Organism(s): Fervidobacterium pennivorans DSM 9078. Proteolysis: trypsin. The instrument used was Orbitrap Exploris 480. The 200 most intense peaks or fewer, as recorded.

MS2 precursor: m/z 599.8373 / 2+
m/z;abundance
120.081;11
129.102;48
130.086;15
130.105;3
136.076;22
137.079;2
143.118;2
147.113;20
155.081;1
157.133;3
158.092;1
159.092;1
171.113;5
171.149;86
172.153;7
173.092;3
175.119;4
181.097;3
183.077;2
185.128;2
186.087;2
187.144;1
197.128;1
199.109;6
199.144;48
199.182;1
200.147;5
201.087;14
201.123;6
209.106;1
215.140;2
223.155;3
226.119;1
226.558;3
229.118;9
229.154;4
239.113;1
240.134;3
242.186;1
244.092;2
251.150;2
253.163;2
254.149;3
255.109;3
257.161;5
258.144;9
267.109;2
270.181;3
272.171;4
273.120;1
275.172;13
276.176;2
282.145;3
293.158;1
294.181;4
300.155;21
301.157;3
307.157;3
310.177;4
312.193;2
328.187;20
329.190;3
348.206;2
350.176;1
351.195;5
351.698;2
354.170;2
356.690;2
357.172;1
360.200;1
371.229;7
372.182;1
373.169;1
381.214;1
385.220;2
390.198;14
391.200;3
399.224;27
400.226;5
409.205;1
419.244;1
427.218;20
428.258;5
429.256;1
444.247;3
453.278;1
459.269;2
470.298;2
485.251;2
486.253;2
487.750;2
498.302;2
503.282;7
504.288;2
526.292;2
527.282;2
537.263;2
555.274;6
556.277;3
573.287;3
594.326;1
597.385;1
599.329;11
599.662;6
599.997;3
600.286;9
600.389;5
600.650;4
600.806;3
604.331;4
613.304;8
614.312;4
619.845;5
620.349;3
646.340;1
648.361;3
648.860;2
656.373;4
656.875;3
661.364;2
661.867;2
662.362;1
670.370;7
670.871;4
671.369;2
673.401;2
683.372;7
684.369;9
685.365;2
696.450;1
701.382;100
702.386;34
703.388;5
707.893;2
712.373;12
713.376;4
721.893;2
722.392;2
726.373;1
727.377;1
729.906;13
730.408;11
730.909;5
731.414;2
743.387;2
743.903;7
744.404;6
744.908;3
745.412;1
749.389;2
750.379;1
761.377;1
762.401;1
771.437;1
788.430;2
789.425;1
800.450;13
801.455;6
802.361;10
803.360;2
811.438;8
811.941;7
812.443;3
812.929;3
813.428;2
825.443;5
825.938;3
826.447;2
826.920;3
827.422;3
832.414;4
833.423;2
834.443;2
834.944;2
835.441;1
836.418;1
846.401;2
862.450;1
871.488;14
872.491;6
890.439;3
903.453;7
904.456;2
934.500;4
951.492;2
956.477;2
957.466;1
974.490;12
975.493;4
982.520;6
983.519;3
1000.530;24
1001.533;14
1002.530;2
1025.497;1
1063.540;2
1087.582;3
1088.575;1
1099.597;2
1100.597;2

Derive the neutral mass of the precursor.
1197.660 Da, which is the difference m/z − 1.00728 multiplied by 2.

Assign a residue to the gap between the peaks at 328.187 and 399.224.
For a gap of 71.037, the match is alanine (A), with residue mass 71.037.

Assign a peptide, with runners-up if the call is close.
VVEAVPTIDQK (confidence 0.99)

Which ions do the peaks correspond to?
- 147.113: y1+
- 275.172: y2+
- 390.198: y3+
- 503.282: y4+
- 604.331: y5+
- 701.382: y6+
- 351.195: y6++
- 800.450: y7+
- 871.488: y8+
- 1000.530: y9+
- 1099.597: y10+
- 199.144: b2+
- 328.187: b3+
- 399.224: b4+
- 129.102: y1-H2O+
- 130.086: y1-NH3+
- 257.161: y2-H2O+
- 258.144: y2-NH3+
- 373.169: y3-NH3+
- 683.372: y6-H2O+
- 982.520: y9-H2O+
- 310.177: b3-H2O+
- 381.214: b4-H2O+
- 171.149: a2+
- 371.229: a4+
- 143.118: internal AV-CO
- 171.113: internal AV
- 173.092: internal EA-CO
- 181.097: internal PT-H2O
- 183.077: internal EA-H2O
- 187.144: internal TI-CO
- 197.128: internal VP
- 199.109: internal PT
- 201.087: internal EA
- 201.123: internal VE-CO
- 215.140: internal TI
- 229.118: internal VE
- 244.092: internal DQ
- 282.145: internal VEA-H2O
- 294.181: internal PTI-H2O
- 300.155: internal VEA
- 312.193: internal PTI
- 427.218: internal PTID
- 555.274: internal PTIDQ
- 130.105: y1-H2O+ iso1
- 172.153: a2+ iso1
- 200.147: b2+ iso1
- 276.176: y2+ iso1
- 301.157: internal VEA iso1
- 329.190: b3+ iso1
- 351.698: y6++ iso1
- 391.200: y3+ iso1
- 400.226: b4+ iso1
- 504.288: y4+ iso1
- 556.277: internal PTIDQ iso1
- 702.386: y6+ iso1
- 703.388: y6+ iso2
- 801.455: y7+ iso1
- 872.491: y8+ iso1
- 983.519: y9-H2O+ iso1
- 1001.533: y9+ iso1
- 1002.530: y9+ iso2
- 1100.597: y10+ iso1
Apparently also in the isolation window: QRAEQVIAAAEREAEK [z=3] - b5+ 613.304, b6+ 712.373, y6+ 761.377, y7+ 832.414, y8+ 903.453, y9+ 974.490